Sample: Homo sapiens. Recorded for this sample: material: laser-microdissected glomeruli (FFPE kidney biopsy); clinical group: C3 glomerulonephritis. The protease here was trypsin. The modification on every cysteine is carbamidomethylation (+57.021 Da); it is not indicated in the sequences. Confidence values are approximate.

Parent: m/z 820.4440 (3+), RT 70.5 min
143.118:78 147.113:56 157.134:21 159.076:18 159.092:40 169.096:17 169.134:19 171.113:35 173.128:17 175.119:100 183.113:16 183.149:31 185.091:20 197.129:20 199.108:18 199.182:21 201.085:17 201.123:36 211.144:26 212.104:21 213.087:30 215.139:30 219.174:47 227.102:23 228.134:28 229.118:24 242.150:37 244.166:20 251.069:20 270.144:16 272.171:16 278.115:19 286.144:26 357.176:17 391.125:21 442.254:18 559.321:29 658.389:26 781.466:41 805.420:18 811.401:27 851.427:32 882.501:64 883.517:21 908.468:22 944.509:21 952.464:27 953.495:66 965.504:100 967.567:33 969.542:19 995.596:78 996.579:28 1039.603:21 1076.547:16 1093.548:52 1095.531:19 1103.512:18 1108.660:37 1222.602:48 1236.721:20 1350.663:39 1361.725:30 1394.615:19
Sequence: LLREELQLLQEQGSYVGEVVR selected as M+1 (favoured, 70%); else LLREELQLLQ[Deamidated]EQGSYVGEVVR (outside chance, 15%)
Protein match: 26S proteasome regulatory subunit 8 (PSMC5, P62195)
Species: Homo sapiens
Ion assignments, assuming the first: 175.119 = y1, 199.182 = a2, 559.321 = y5, 658.389 = y6, 882.501 = b7, 908.468 = y8, 965.504 = y9, 995.596 = b8, 1076.547 = y10-NH3, 1093.548 = y10, 1108.660 = b9, 1222.602 = y11, 1236.721 = b10, 1350.663 = y12